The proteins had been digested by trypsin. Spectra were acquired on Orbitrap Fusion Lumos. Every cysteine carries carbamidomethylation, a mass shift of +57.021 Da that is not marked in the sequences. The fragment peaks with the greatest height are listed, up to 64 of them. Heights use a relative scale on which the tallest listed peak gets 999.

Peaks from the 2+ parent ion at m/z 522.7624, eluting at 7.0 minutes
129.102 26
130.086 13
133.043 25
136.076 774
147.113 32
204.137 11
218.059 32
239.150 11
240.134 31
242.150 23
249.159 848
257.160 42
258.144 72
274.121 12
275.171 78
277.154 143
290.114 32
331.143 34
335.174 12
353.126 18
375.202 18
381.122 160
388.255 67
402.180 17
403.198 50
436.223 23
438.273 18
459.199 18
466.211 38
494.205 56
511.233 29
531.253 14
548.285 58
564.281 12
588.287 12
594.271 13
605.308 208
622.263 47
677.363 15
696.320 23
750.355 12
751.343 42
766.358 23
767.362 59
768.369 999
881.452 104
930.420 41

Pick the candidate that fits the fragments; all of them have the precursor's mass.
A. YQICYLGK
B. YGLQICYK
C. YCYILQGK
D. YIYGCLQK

D (YIYGCLQK).

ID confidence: high
Explained peaks: y6 at 768.37 | a2 at 249.16 | immonium Y at 136.08 | y5 at 605.31 | int YGC at 381.12 | b2 at 277.15 | y7 at 881.45 | y2 at 275.17 | y2-NH3 at 258.14 | y3 at 388.26 | y4 at 548.29 | int IYGC at 494.21 | y6-NH3 at 751.34 | y2-H2O at 257.16 | int GCL at 331.14 | int GC at 218.06 | y1 at 147.11 | y1-H2O at 129.10 | immonium C(cam) at 133.04 | int LQ at 242.15 | int GCLQ at 459.20 | int CLQ at 402.18 | y4-NH3 at 531.25 | y1-NH3 at 130.09 | int CL at 274.12